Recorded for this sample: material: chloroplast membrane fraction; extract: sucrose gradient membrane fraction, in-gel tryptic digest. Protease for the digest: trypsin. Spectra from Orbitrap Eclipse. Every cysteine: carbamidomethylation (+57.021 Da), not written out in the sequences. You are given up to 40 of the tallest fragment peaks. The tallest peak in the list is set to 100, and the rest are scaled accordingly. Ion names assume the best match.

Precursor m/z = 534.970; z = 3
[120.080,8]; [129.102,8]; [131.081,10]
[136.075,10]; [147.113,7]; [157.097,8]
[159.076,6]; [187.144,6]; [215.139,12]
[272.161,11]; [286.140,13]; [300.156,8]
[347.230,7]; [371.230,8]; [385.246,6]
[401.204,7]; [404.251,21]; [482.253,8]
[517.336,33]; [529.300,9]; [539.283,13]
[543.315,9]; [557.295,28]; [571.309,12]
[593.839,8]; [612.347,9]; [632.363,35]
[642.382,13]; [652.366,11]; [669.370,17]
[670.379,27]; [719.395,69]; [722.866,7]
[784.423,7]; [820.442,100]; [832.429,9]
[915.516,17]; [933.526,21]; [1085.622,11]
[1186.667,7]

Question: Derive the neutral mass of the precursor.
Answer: From (m/z − 1.00728) × 3 we get 1601.888 Da.

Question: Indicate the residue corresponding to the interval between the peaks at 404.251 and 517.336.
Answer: The spacing comes out at 113.085. That corresponds to leucine or isoleucine (L/I), residue mass 113.084.

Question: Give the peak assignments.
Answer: 147.113 = y1 +K, 347.230 = y3 +SL, 404.251 = y4 +G, 517.336 = y5 +L, 632.363 = y6 +D, 719.395 = y7 +S, 820.442 = y8 +T, 933.526 = y9 +L, 157.097 = b2 +VG, 286.140 = b3 +E, 557.295 = b6 +ITG, 670.379 = b7 +L, 915.516 = y9-H2O, 1085.622 = y11-H2O, 543.315 = y11-H2O 2+, 1186.667 = y12-H2O, 593.839 = y12-H2O 2+, 539.283 = b6-H2O, 652.366 = b7-H2O, 129.102 = a2, 642.382 = a7, 529.300 = precursor-NH3 3+, 131.081 = internal TG-CO, 159.076 = internal TG, 187.144 = internal IT-CO, 215.139 = internal IT, 272.161 = internal ITG, 300.156 = internal GEI, 371.230 = internal LGSL, 385.246 = internal ITGL, 401.204 = internal GEIT

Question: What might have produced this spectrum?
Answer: VGEITGLLTSDLGSLK, 0.99

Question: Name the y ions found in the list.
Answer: y1, y3, y4, y5, y6, y7, y8 and y9.

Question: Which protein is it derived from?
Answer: ABC transporter B member 28 (KIW84_013051, A0A9D5GX69, Pisum sativum), residues 204 to 219.

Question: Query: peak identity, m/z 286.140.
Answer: The peak at m/z 286.140 belongs to b3, i.e. the first 3 residues (VGE), charge 1+.